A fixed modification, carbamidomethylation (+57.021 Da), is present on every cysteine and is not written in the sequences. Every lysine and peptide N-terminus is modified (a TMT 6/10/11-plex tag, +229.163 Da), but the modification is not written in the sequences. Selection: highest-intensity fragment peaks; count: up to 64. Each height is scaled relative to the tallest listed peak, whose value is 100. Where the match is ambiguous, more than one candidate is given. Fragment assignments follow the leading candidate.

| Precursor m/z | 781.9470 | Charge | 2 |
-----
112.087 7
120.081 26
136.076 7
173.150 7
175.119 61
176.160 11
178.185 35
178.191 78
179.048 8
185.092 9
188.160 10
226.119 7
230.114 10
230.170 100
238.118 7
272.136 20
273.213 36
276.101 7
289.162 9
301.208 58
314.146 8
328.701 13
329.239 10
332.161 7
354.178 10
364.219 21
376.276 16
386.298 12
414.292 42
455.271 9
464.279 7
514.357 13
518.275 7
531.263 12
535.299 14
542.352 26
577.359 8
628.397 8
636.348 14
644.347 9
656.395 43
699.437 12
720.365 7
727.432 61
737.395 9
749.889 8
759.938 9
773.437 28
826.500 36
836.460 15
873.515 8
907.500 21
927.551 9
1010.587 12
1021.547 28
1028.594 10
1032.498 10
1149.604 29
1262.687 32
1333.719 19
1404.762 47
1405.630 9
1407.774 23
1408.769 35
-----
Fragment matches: 230.170 (tag ion), 727.432 (b5), 175.119 (y1), 301.208 (b1), 656.395 (b4), 414.292 (b2), 273.213 (a1), 826.500 (b6), 1262.687 (y11), 1149.604 (y10), 1021.547 (y9), 773.437 (precursor-NH3++), 120.081 (imm(F)), 542.352 (b3), 907.500 (y8), 272.136 (y2-NH3), 836.460 (y7), 535.299 (y4), 636.348 (y5), 514.357 (a3), 386.298 (a2), 1010.587 (b8-H2O), 699.437 (a5), 1028.594 (b8), 289.162 (y2), 927.551 (b7), 737.395 (y6), 628.397 (a4), 314.146 (internal QNA), 112.087 (imm(R-NH3)), 518.275 (y4-NH3), 720.365 (y6-NH3)
Possible identities:
1. ALQNAVTTFVNR - secure
Modifications: only the fixed ones
Calculated mass: 1561.8779 Da
Explained intensity: 63%
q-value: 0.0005
Observed mass: 1561.879 Da
Stretches of unproven order: F9-V10

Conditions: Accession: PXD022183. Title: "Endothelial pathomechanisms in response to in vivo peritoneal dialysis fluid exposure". The sample is from Homo sapiens. Enzymatic digestion was performed using trypsin. Instrument used: Q Exactive. Fragmentation used: HCD.